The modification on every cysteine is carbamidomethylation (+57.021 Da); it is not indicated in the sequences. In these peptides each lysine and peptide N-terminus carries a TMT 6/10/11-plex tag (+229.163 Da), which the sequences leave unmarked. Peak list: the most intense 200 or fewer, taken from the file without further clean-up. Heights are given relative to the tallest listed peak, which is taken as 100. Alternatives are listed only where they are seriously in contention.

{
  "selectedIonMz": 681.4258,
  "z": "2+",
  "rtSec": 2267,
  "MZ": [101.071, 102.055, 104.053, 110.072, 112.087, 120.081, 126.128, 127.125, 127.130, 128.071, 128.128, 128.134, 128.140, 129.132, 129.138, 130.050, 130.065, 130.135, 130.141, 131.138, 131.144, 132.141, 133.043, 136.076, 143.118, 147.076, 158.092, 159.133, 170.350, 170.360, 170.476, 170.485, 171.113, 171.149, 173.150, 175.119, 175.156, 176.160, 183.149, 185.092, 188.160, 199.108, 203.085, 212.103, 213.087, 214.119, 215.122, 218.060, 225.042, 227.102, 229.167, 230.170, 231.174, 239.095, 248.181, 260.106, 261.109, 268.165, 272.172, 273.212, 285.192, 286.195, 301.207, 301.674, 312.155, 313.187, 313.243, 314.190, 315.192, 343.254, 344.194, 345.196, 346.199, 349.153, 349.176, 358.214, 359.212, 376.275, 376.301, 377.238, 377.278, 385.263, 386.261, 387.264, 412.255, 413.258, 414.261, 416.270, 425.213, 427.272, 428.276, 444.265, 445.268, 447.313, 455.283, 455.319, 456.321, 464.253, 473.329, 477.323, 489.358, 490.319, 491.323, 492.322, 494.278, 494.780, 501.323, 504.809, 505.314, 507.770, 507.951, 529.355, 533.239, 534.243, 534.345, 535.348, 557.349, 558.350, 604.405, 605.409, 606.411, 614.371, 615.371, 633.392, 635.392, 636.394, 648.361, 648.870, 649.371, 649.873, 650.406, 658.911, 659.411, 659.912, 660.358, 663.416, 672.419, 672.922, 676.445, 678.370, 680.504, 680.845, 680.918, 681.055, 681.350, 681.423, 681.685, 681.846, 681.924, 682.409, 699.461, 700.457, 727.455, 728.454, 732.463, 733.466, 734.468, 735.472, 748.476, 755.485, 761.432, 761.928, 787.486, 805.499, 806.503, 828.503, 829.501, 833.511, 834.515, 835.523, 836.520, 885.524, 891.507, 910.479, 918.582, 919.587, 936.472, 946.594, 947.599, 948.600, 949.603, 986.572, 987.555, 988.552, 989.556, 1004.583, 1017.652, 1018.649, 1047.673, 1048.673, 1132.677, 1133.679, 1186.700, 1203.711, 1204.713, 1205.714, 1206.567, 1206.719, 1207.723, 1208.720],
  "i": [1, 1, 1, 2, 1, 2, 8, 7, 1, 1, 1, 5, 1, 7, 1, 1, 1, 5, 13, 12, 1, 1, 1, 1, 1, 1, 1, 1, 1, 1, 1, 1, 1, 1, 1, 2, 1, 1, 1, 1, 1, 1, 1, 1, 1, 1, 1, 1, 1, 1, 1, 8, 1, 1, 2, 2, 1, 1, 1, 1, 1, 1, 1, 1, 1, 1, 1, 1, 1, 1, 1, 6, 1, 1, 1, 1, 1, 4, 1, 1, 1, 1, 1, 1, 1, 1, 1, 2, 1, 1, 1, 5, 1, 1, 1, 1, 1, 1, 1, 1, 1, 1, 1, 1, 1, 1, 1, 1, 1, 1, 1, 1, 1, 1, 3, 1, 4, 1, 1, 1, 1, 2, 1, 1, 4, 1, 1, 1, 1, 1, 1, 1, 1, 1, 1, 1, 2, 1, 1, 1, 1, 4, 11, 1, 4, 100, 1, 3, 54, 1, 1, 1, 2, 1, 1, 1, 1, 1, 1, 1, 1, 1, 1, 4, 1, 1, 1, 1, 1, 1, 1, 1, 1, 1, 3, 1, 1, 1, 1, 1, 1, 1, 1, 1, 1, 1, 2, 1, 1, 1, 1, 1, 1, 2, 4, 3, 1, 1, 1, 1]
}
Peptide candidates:
* DVLGLTGTK: high
PTMs: only the fixed ones; Theoretical neutral mass: 1360.8332 Da; Precursor mass error: +2.9 ppm; Share of listed intensity explained: 73%; Bonds covered: 8 of 8; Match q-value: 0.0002; Neutral mass: 1360.837 Da
Assignments:
126.128	reporter
127.125	reporter
127.130	reporter
128.128	reporter
128.134	reporter
128.140	reporter
129.132	reporter
129.138	reporter
130.135	reporter
130.141	reporter
131.138	reporter
131.144	reporter
132.141	reporter 13C
143.118	internal LG-CO
171.113	internal LG
230.170	tag ion
231.174	tag ion 13C
345.196	b1
346.199	b1 13C
376.275	y1
377.278	y1 13C
416.270	a2
444.265	b2
445.268	b2 13C
477.323	y2
529.355	a3
534.345	y3
535.348	y3 13C
557.349	b3
558.350	b3 13C
614.371	b4
615.371	b4 13C
635.392	y4
636.394	y4 13C
672.419	p-H2O 2+
672.922	p-H2O 2+ 13C
681.423	p 2+
681.924	p 2+ 13C
699.461	a5
727.455	b5
728.454	b5 13C
748.476	y5
787.486	y6-H2O
805.499	y6
806.503	y6 13C
828.503	b6
829.501	b6 13C
885.524	b7
918.582	y7
919.587	y7 13C
986.572	b8
1017.652	y8
1018.649	y8 13C

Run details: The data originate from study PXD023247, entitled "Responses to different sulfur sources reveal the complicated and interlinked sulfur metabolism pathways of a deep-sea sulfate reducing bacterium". The sample is from Oceanidesulfovibrio marinus. The sample: run type: fraction series; strain: CS1; material: cells. Enzyme: trypsin. The instrument in this experiment was Q Exactive Plus; ions were fragmented by HCD.